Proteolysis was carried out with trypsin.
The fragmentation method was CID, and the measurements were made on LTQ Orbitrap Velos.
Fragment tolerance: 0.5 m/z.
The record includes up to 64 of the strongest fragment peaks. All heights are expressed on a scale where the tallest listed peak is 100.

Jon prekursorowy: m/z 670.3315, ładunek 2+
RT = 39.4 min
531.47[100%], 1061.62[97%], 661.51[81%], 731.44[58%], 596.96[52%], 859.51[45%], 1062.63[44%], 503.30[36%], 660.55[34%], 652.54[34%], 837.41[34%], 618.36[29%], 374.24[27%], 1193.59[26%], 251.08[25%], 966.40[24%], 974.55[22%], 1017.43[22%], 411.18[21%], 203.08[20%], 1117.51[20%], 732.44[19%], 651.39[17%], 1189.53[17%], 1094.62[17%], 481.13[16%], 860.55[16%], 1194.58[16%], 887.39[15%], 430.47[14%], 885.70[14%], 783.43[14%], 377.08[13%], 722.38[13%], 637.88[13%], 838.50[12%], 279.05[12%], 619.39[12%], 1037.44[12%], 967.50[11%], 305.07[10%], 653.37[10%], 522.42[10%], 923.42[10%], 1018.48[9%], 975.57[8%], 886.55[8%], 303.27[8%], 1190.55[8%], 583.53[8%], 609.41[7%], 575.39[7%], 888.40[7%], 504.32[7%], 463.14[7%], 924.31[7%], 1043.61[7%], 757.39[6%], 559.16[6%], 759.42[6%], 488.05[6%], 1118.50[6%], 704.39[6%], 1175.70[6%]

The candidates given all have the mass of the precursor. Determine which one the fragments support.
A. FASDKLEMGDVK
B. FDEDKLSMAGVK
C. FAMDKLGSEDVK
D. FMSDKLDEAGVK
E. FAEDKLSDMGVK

The answer is D, FMSDKLDEAGVK.

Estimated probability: 99%
Marked peaks:
251.08 → a2
279.05 → b2
303.27 → y3
374.24 → y4
430.47 → y8 2+
463.14 → b4-H2O
481.13 → b4
488.05 → y9 2+
503.30 → y5
504.32 → y5 isotope
522.42 → y10-H2O 2+
531.47 → y10 2+
596.96 → y11 2+
609.41 → b5
618.36 → y6
619.39 → y6 isotope
661.51 → prec-H2O 2+
704.39 → b6-H2O
722.38 → b6
731.44 → y7
732.44 → y7 isotope
837.41 → b7
838.50 → b7 isotope
859.51 → y8
860.55 → y8 isotope
966.40 → b8
967.50 → b8 isotope
974.55 → y9
975.57 → y9 isotope
1037.44 → b9
1043.61 → y10-H2O
1061.62 → y10
1062.63 → y10 isotope
1094.62 → b10
1193.59 → b11
1194.58 → b11 isotope